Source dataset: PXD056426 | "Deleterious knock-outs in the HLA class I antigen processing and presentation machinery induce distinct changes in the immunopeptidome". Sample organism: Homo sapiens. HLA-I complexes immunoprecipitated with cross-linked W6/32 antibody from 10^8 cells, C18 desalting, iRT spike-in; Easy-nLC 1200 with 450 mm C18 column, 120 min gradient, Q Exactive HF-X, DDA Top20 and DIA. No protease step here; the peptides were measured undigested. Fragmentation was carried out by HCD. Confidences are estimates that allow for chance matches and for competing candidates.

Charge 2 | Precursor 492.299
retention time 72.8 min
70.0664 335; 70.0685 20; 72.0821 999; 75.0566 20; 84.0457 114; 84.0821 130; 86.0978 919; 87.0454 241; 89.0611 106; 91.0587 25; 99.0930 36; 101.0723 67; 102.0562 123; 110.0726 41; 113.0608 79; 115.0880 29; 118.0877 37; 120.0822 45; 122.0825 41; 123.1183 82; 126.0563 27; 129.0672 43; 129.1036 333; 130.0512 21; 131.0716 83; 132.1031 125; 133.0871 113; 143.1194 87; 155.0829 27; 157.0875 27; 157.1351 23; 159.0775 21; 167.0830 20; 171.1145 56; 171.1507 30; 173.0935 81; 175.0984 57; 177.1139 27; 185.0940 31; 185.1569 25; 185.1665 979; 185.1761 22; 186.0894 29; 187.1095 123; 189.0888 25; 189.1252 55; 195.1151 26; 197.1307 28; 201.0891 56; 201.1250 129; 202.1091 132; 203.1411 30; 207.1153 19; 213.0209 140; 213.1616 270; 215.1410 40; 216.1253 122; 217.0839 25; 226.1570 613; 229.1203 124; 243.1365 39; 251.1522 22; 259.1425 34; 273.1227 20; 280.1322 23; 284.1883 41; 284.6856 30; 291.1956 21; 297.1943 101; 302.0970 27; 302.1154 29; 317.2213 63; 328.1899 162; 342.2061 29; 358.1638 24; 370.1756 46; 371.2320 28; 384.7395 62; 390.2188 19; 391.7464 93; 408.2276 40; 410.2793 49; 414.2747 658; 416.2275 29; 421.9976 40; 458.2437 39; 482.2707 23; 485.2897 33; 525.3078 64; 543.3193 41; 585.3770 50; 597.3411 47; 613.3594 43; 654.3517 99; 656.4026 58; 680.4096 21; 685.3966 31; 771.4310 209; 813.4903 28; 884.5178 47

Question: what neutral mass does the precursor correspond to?
The neutral mass is 982.583 Da, from (m/z − 1.00728) × 2.

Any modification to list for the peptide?
Nope.

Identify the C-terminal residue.
It is valine (V).

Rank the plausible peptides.
VLDLEPKAV
Certainty: 99%

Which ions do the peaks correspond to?
118.0877 → y1
189.1252 → y2
317.2213 → y3
414.2747 → y4
543.3193 → y5
656.4026 → y6
771.4310 → y7
884.5178 → y8
213.1616 → b2
328.1899 → b3
171.1145 → y2-H2O
525.3078 → y5-H2O
185.1665 → a2
201.1250 → internal LD-CO
215.1410 → internal LE-CO
226.1570 → internal PK
229.1203 → internal LD
243.1365 → internal LE
297.1943 → internal PKA
342.2061 → internal LDL
358.1638 → internal DLE
70.0664 → imm P
72.0821 → imm V
84.0457 → imm E-H2O
84.0821 → imm K-NH3
86.0978 → imm L/I
102.0562 → imm E